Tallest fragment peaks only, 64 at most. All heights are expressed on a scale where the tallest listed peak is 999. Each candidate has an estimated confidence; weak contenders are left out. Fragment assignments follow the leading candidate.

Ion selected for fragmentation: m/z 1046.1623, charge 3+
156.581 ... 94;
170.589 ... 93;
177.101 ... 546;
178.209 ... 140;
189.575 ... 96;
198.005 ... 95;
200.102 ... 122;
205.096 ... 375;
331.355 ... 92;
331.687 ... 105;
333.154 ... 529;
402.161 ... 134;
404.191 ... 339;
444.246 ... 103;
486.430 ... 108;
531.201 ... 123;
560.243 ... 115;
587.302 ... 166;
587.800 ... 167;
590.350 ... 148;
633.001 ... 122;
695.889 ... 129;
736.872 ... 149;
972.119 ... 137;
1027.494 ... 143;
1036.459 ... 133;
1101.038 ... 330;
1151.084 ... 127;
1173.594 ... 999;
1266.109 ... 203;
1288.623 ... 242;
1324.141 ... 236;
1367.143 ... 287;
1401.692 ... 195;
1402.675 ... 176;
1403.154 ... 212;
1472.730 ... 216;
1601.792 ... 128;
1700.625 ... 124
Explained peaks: a2 (177.10), internal QA (200.10), b2 (205.10), b3 (333.15), internal QASD (402.16), b4 (404.19), y4-H2O (444.25), y10(2+) (587.30), y10(2+) M+1 (587.80), y5 (590.35), y13(2+) (736.87), y20(2+) (1101.04), y10 (1173.59), y24(2+) (1266.11), y11 (1288.62), y26(2+) (1367.14), y12 (1401.69), y27(2+) (1402.68), y13 (1472.73), y14 (1601.79)
Match: GFQASDGSSVVVSENAEALDPEDLEKESVK (probable, 90%)
Calculated monoisotopic mass: 3135.4732 Da
Mass error: -2.6 ppm
Cleavages seen: 11 of 29
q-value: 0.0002
Protein: ATP synthase subunit alpha (atpA, A0R202)
Protein's organism: Mycolicibacterium smegmatis
Observed mass: 3135.465 Da
Residues the ladder does not order: G1-F2, S5-D6, G7-V10, V11-A16, P21-E25, K26-K30

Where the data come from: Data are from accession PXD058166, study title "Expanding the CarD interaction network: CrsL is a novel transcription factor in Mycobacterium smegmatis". Taxon: Mycolicibacterium smegmatis. FLAG pull-downs were used to find interaction partners of the essential transcription factor CarD and of ApeB in Mycobacterium smegmatis. Eluates from CarD-FLAG, ApeB-FLAG and untagged wild-type strains were analysed at exponential and stationary growth phase, one run each. Experimental condition: material: cells; genotype: CarD-FLAG; treatment: anhydrotetracycline induction; dose: 1 ng/mL anhydrotetracycline; time: stationary phase (24 h); medium: Middlebrook 7H9 with 0.2% glycerol and 0.05% Tween 80; extract: anti-FLAG immunoprecipitation eluate. Digestion enzyme: trypsin. Spectra were recorded on Orbitrap Fusion Lumos using HCD fragmentation.